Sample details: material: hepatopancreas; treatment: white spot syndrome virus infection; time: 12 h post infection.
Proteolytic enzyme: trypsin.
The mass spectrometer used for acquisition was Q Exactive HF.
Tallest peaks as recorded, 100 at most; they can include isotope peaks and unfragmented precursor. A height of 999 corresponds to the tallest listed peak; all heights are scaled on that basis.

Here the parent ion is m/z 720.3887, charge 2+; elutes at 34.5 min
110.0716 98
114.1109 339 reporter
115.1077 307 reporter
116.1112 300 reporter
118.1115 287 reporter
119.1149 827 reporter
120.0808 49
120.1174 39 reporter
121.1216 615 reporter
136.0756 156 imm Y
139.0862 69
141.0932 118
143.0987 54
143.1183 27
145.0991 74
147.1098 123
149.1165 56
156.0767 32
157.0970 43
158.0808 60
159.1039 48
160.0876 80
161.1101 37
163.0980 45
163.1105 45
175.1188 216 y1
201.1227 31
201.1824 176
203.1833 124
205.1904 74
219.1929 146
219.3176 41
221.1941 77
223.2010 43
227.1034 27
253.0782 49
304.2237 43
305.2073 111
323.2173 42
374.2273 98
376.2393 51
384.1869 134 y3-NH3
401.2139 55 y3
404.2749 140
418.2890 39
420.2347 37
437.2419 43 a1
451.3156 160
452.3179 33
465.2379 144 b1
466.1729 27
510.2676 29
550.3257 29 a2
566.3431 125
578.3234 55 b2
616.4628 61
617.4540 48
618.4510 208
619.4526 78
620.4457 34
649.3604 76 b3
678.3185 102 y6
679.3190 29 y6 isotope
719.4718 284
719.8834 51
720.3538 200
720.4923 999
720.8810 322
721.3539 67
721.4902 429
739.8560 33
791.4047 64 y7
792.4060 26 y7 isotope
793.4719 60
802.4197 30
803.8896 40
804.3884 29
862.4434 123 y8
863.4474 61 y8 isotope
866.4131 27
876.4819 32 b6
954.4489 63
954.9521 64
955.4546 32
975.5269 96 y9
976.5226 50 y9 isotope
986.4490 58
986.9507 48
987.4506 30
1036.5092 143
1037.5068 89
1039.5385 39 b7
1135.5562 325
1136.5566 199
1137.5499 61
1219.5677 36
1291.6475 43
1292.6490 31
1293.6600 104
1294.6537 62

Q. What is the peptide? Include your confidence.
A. [iTRAQ8plex]-C[Carbamidomethyl]IALGGYPER (confident, 99%)

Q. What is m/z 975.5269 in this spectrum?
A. Identity of m/z 975.5269: y9 - the last 9 residues (IALGGYPER), charge 1+.

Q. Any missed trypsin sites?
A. Missed sites: 0.

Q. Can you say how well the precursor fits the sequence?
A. The m/z calculates to 720.3845, so the error is +5.8 ppm.

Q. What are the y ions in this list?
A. y1, y3, y6, y7, y8 and y9.